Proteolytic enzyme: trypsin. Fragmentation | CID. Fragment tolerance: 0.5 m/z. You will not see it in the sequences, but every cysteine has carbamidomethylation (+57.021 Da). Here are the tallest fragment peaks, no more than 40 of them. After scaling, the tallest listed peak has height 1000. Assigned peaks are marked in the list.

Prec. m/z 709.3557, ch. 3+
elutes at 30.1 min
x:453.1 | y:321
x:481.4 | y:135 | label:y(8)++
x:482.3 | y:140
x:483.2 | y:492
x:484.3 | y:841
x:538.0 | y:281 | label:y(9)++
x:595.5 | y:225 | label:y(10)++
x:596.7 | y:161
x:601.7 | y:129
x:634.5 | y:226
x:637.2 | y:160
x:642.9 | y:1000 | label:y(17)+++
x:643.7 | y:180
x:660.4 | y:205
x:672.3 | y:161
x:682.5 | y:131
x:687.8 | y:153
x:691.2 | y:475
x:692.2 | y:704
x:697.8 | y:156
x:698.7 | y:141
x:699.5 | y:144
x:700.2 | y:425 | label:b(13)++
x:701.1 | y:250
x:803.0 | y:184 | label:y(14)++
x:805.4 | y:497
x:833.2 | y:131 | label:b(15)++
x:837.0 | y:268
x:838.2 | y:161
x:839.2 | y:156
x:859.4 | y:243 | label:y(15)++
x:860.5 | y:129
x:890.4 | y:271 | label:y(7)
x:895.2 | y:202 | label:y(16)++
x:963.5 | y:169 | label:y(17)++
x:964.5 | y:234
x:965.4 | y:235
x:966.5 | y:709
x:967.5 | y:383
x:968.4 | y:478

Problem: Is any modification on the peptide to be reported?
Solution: No modifications to list.

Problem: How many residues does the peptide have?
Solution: 19 residues.

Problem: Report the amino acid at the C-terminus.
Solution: Lysine, written K.

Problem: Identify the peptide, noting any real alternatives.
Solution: {"LSHALGDKDDIAYQHDLSK": "99%"}

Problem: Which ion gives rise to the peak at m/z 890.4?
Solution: The identity of the m/z 890.4 peak is y(7): the last 7 residues (YQHDLSK), charge 1+.

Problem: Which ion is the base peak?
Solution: m/z 642.9 is labelled y(17)+++, which refers to the last 17 residues (HALGDKDDIAYQHDLSK), charge 3+.

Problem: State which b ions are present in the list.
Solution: b13 and b15.